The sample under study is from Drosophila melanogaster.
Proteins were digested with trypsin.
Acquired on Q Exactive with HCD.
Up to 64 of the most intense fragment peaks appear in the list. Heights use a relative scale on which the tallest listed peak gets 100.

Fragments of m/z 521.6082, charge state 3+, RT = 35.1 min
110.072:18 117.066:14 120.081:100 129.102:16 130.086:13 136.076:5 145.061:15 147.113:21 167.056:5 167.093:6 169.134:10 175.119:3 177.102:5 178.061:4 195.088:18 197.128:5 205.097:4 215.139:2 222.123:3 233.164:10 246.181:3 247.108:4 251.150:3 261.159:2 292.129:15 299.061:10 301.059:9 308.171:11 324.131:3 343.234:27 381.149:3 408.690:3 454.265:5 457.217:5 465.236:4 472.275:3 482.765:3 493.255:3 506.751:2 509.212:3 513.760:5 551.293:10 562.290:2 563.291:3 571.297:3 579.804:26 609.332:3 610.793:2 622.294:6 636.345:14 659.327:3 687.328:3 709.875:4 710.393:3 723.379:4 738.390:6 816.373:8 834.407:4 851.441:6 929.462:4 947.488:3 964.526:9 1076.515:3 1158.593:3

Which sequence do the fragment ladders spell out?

For precursor m/z 521.6082 and charge 3+: neutral mass 1561.803 Da.

y series, reading in from the C-terminus, initial value water plus a proton (19.018):
y1 147.113: +128.095 = K
y2 246.181: +99.068 = V
y3 343.234: +97.053 = P
y4 472.275: +129.041 = E
y5 609.332: +137.057 = H
y6 723.379: +114.047 = N
y7 851.441: +128.062 = Q
y8 964.526: +113.085 = L/I
y10 1158.593: +194.067 = a gap consistent with G + H
Remaining mass between the last y ion and MH+: 404.22 = a gap, not read here

The b series goes from the N-terminus, and its starting value is a proton (1.007):
b2 145.061: +144.054 = a gap consistent with G + S
b3 292.129: +147.068 = F

Between the cleavages of b 292.129 and y 1158.593, by the precursor mass: 113.10 = L/I

The steps fix <gap 144.054>FL<gap 194.067>LQNHEPVK, where a mass stands for residues that they leave open. I and L are not distinguished.

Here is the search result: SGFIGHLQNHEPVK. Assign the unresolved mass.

SG weighs 144.053, for the gap of 144.054.
GH weighs 194.080, for the gap of 194.067.
The peptide's calculated mass is 1561.800 Da.

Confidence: 99%
Ions assigned: 147.113 (y1+ +K); 246.181 (y2+ +V); 343.234 (y3+ +P); 472.275 (y4+ +E); 609.332 (y5+ +H); 723.379 (y6+ +N); 851.441 (y7+ +Q); 964.526 (y8+ +L); 482.765 (y8++); 551.293 (y9++ +H); 1158.593 (y10+ +G); 579.804 (y10++); 636.345 (y11++ +I); 709.875 (y12++ +F); 738.390 (y13++ +G); 145.061 (b2+ +SG); 292.129 (b3+ +F); 610.793 (b11++); 129.102 (y1-H2O+); 130.086 (y1-NH3+); 454.265 (y4-H2O+); 834.407 (y7-NH3+); 947.488 (y8-NH3+); 117.066 (a2+); 167.093 (internal GH-CO); 169.134 (internal PV-CO); 177.102 (internal GF-CO); 195.088 (internal GH); 197.128 (internal PV); 205.097 (internal GF); 233.164 (internal FI-CO); 251.150 (internal HL); 261.159 (internal FI); 308.171 (internal IGH); 381.149 (internal NHE); 493.255 (internal HLQN); 509.212 (internal QNHE); 110.072 (imm(H)); 120.081 (imm(F))